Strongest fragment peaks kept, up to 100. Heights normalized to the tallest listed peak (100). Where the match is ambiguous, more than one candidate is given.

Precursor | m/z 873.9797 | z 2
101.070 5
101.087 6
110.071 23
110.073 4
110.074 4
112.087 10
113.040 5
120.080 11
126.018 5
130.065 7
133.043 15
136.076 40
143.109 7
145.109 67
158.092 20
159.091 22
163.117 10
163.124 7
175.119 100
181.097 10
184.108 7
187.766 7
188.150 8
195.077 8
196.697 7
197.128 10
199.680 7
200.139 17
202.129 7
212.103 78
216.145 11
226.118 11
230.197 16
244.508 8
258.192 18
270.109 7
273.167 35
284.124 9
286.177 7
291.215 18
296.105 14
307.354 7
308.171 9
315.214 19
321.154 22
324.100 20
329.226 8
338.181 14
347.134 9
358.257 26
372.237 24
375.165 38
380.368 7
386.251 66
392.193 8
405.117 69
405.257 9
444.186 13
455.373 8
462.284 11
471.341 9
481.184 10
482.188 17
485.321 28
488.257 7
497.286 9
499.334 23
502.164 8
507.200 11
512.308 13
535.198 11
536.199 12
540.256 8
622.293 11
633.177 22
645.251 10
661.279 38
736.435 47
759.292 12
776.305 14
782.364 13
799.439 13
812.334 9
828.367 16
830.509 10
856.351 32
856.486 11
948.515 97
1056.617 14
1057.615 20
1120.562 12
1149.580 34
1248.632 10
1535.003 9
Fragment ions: 175.12 -> y1 +R, 338.18 -> y2 +Y, 736.44 -> y6, 948.52 -> y8 +PD, 1120.56 -> y10 +GD, 1248.63 -> y11 +Q, 258.19 -> b1 +[iTRAQ4plex]-L, 315.21 -> b2 +G, 386.25 -> b3 +A, 499.33 -> b4 +L, 799.44 -> b7 +QGD, 158.09 -> y1-NH3, 321.15 -> y2-NH3, 230.20 -> a1, 358.26 -> a3, 471.34 -> a4, 270.11 -> int GDP, 284.12 -> int PDA, 286.18 -> int ALT, 101.07 -> imm(Q), 112.09 -> imm(R-NH3), 136.08 -> imm(Y), 145.11 -> whole tag
Candidate: [iTRAQ4plex]-LGALQGDPDALTLYR - confident
Molecular formula: C75[13C]3H127N20[15N]O24 | Calculated monoisotopic mass: 1745.9434 Da | Matched intensity: 39% | Bond coverage: 9 of 14 | From protein: Vacuolar protein sorting-associated protein 18 homolog (Vps18, Q8R307) | Measured neutral mass: 1745.945 Da

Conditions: Sample organism: Mus musculus. The sample: material: sperm; itraq mix: Cmtm4 knockout and wild type. Peptides were generated by digestion with trypsin. Source instrument: Q Exactive.